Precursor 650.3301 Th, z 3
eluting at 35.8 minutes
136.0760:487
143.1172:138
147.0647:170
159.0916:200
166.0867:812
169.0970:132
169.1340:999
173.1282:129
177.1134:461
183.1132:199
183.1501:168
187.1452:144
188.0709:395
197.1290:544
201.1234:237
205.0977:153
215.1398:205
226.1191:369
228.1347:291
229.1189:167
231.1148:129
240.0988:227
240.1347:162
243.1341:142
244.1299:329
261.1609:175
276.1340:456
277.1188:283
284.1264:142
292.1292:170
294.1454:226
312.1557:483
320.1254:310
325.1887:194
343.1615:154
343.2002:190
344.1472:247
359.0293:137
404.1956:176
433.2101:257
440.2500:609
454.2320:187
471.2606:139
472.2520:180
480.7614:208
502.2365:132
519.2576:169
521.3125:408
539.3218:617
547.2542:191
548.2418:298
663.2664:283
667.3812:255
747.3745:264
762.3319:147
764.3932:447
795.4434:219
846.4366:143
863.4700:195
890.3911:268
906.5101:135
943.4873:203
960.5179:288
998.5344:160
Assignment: AGVN[Deamidated]GFLDDVPVDKVQQF
Chance of being right: 0.95
Elemental formula: C88H133N21O29
Calculated monoisotopic mass: 1947.9578 Da
Matched intensity: 48%
Taxon: Nitrospira moscoviensis
Annotated peaks: 166.0867 is y1 +F, 294.1454 is y2 +Q, 325.1887 is y5^2+ +KVQ, 764.3932 is y6 +D, 863.4700 is y7 +V, 960.5179 is y8 +P, 480.7614 is y8^2+, 228.1347 is b3 +AGV, 343.1615 is b4 +N[Deamidated], 547.2542 is b6 +GF, 890.3911 is b9 +LDD, 276.1340 is y2-18, 277.1188 is y2-17, 404.1956 is y3-18, 747.3745 is y6-17, 846.4366 is y7-17, 943.4873 is y8-17, 472.2520 is y8-17^2+, 519.2576 is a6, 312.1557 is int. DVP, 320.1254 is int. N[Deamidated]GF, 343.2002 is int. VDK, 344.1472 is int. LDD, 433.2101 is int. N[Deamidated]GFL, 440.2500 is int. PVDK, 471.2606 is int. DKVQ, 539.3218 is int. PVDKV, 667.3812 is int. PVDKVQ

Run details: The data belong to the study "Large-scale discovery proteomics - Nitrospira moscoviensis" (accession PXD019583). This sample is of Nitrospira moscoviensis origin. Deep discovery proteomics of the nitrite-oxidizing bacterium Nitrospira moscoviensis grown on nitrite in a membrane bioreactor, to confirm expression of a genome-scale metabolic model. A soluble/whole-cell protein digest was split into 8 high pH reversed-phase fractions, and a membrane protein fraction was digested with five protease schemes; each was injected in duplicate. Conditions of this sample: strain: M-1; genome: NZ_CP011801.1; material: cells; medium: NOB mineral salts medium with nitrite; setting: membrane bioreactor, steady state; extract: membrane protein fraction (DDM solubilised). Protease: chymotrypsin. Instrument | Q Exactive.